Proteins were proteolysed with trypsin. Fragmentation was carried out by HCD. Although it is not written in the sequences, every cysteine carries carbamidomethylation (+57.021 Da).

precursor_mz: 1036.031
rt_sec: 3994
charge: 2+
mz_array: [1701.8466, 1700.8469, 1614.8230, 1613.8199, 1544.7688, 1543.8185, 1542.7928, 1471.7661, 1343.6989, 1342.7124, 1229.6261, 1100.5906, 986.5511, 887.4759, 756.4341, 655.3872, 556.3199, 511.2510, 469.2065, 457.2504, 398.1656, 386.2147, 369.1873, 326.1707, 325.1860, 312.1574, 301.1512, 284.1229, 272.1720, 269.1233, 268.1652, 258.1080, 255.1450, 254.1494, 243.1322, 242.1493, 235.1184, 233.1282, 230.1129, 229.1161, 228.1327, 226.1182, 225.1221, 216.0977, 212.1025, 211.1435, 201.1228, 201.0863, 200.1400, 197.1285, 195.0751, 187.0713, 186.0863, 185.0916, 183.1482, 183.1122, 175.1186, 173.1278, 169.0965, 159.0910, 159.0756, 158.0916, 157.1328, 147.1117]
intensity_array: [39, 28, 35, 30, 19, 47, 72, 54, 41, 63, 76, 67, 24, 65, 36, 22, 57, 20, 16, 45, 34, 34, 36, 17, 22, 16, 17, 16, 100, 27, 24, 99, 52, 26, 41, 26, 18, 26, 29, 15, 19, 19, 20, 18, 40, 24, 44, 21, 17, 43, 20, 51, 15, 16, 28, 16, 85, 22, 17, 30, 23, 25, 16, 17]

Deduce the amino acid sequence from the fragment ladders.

Precursor: m/z 1036.031; charge: 2+; neutral mass: 2070.047 Da.

y series, C-terminal residue first, counted from water plus a proton (19.018):
y1 175.1186: +156.1008 = R
y2 272.1720: +97.0534 = P
y3 386.2147: +114.0427 = N
y4 457.2504: +71.0357 = A
y5 556.3199: +99.0695 = V
y6 655.3872: +99.0673 = V
y7 756.4341: +101.0469 = T
y8 887.4759: +131.0418 = M
y9 986.5511: +99.0752 = V
y10 1100.5906: +114.0395 = N
y11 1229.6261: +129.0355 = E
y12 1342.7124: +113.0863 = L/I
y13 1471.7661: +129.0537 = E
y14 1542.7928: +71.0267 = A
y15 1613.8199: +71.0271 = A
y16 1700.8469: +87.0270 = S
The last y ion falls 370.21 short of MH+, which corresponds to a gap that this step does not resolve

That gives [gap 370.21]SAAELENVMTVVANPR; these steps do not settle the rest. Mass does not tell L from I, so L stands for either.

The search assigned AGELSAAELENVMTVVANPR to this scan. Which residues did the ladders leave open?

AGEL accounts for the 370.21 gap (calc. 370.185).
Total: 2070.042 Da calculated, 2070.047 Da from the precursor.

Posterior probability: 99%
Annotated peaks: 272.1720 [y2], 258.1080 [b3], 175.1186 [y1], 1229.6261 [y11], 1542.7928 [y14], 1100.5906 [y10], 887.4759 [y8], 1342.7124 [y12], 556.3199 [y5], 1471.7661 [y13], 255.1450 [y2-NH3], 187.0713 [int GE], 457.2504 [y4], 201.1228 [int LS], 243.1322 [int EL], 212.1025 [int NP], 1701.8466 [y16 isotope], 756.4341 [y7], 369.1873 [y3-NH3], 1614.8230 [y15 isotope], 386.2147 [y3], 1613.8199 [y15], 230.1129 [a3], 1700.8469 [y16], 158.0916 [y1-NH3], 986.5511 [y9], 159.0756 [int SA], 655.3872 [y6], 173.1278 [int LS-CO], 201.0863 [int AE], 225.1221 [int EL-H2O], 511.2510 [b6-H2O], 183.1122 [int LS-H2O], 186.0863 [int AN]